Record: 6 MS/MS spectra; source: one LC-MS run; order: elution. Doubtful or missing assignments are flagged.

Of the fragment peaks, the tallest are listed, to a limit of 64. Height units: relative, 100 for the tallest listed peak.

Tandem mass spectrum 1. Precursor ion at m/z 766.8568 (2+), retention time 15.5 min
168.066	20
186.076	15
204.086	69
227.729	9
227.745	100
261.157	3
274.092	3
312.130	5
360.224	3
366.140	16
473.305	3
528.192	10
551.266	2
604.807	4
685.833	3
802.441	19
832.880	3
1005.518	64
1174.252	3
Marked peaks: [(261.157, "y2 +NK"), (360.224, "y3 +V"), (473.305, "y4 +I"), (312.130, "b3-18"), (168.066, "HexNAc-2H2O"), (186.076, "HexNAc-H2O"), (204.086, "HexNAc"), (366.140, "HexHexNAc"), (528.192, "Hex2HexNAc"), (604.807, "Y2^2+"), (685.833, "Y3^2+"), (802.441, "Y0"), (1005.518, "Y1")]
Assignment: N(HexNAc2Hex2)NTIVNK
Est. probability: 0.90
Formula: C61H105N13O32

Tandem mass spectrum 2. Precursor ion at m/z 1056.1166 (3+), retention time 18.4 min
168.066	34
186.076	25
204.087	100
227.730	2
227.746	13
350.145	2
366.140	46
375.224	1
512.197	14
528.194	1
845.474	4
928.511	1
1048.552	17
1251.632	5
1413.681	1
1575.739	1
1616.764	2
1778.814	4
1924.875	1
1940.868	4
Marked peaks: no assignments
Assignment: unknown

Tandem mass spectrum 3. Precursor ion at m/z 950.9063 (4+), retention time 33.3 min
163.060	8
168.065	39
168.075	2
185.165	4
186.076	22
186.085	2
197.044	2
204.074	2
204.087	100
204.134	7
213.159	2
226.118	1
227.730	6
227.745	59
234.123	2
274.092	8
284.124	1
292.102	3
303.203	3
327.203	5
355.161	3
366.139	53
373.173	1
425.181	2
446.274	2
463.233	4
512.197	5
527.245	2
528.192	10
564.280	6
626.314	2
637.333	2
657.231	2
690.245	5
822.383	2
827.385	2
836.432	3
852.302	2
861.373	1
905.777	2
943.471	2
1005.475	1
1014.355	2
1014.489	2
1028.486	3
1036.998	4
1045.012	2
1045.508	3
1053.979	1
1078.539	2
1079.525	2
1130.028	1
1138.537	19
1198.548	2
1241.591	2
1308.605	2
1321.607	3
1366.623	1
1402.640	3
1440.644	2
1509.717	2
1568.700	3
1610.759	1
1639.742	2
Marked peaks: [(204.134, "y2 +GK"), (303.203, "y3 +V"), (463.233, "y4 +C(cam)"), (564.280, "y5 +T"), (1308.605, "y12"), (213.159, "b2 +VI"), (327.203, "b3 +N"), (637.333, "b5 +FY"), (836.432, "b8 +AGA"), (1078.539, "b10 +NQ"), (1509.717, "b14"), (1610.759, "b15 +T"), (185.165, "a2"), (168.065, "HexNAc-2H2O"), (186.076, "HexNAc-H2O"), (204.087, "HexNAc"), (366.139, "HexHexNAc"), (512.197, "HexHexNAcFuc"), (528.192, "Hex2HexNAc"), (1036.998, "Y0^2+"), (1138.537, "Y1^2+"), (186.085, "int(AN)"), (425.181, "int(NFY)")]
Assignment: VINFYAGANQSMNVTC(cam)VGK with an N-glycan of about 1728 Da, composition not settled
Est. probability: 0.90

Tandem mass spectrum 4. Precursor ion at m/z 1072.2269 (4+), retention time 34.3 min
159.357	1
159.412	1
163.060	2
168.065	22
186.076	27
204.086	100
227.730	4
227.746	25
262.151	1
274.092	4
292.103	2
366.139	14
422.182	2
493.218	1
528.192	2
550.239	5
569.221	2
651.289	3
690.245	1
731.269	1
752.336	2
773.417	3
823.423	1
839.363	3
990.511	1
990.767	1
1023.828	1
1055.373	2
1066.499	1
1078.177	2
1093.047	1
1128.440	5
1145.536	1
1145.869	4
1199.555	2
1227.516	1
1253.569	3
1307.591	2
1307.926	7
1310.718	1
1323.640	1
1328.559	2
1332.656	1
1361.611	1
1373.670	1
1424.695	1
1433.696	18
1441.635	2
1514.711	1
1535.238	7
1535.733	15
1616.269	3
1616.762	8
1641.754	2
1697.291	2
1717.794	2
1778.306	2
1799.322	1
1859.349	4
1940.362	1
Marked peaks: [(262.151, "y2 +SR"), (422.182, "y3 +C(cam)"), (493.218, "y4 +A"), (550.239, "y5 +G"), (651.289, "y6 +T"), (752.336, "y7 +T"), (839.363, "y8 +S"), (1128.440, "y10 +C(cam)E"), (1227.516, "y11 +V"), (1328.559, "y12 +T"), (1441.635, "y13 +L"), (1641.754, "y15 +SI"), (168.065, "HexNAc-2H2O"), (186.076, "HexNAc-H2O"), (204.086, "HexNAc"), (366.139, "HexHexNAc"), (528.192, "Hex2HexNAc"), (1023.828, "Y2^3+"), (1433.696, "Y1^2+"), (1535.238, "Y2^2+"), (1616.269, "Y3^2+"), (1697.291, "Y4^2+"), (1778.306, "Y5^2+"), (1535.733, "Y2^2+ M+1"), (1616.762, "Y3^2+ M+1")]
Assignment: WLNRPQNISILTVC(cam)ESTTGAC(cam)SR, glycosylated (about 1623 Da of glycan, composition uncertain)
Est. probability: 0.90

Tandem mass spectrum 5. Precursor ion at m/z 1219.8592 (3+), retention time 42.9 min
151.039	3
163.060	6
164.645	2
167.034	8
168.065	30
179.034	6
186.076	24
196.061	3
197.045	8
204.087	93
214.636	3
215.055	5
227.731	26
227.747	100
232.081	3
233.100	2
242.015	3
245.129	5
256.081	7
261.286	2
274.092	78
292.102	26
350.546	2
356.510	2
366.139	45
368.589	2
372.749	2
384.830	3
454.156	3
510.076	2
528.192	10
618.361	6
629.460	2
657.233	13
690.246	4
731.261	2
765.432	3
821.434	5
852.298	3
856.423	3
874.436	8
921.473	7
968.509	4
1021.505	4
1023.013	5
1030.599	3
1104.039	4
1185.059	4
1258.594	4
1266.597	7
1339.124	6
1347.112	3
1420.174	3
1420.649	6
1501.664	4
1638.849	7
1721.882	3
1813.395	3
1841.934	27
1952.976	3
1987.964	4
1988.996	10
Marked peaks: [(618.361, "y5"), (765.432, "y6 +F"), (874.436, "b8"), (1021.505, "b9 +F"), (856.423, "b8-18"), (168.065, "HexNAc-2H2O"), (186.076, "HexNAc-H2O"), (204.087, "HexNAc"), (274.092, "NeuAc-H2O"), (292.102, "NeuAc"), (366.139, "HexHexNAc"), (528.192, "Hex2HexNAc"), (657.233, "HexHexNAcNeuAc"), (921.473, "Y1^2+"), (1023.013, "Y2^2+"), (1104.039, "Y3^2+"), (1185.059, "Y4^2+"), (1638.849, "Y0"), (1841.934, "Y1"), (245.129, "int(FP)")]
Assignment: MTQESALIFPFLN(HexNAc3Hex6Fuc1NeuAc1)K
Est. probability: 0.90
Formula: C153H245N21O78S

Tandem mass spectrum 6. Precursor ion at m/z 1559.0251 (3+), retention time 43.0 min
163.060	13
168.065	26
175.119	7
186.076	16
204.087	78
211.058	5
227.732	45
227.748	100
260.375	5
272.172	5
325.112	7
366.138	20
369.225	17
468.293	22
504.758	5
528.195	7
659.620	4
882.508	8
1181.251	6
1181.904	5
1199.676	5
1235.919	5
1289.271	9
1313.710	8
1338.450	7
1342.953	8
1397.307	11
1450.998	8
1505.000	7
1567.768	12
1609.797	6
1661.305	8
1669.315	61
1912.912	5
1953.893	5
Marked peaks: [(175.119, "y1 +R"), (272.172, "y2 +P"), (369.225, "y3 +P"), (468.293, "y4 +V"), (882.508, "y8"), (1199.676, "y11 +AFV"), (1313.710, "y12 +N"), (168.065, "HexNAc-2H2O"), (186.076, "HexNAc-H2O"), (204.087, "HexNAc"), (366.138, "HexHexNAc"), (528.195, "Hex2HexNAc"), (1342.953, "Y5^3+"), (1567.768, "Y0^2+"), (1669.315, "Y1^2+")]
Assignment: AVYQC(cam)N(HexNAc2Hex7)TSNEHGYLLANAFVSVLDVPPR
Est. probability: 0.90
Formula: C197H308N40O88S

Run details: Digestion protease: trypsin. Fragmentation technique: HCD.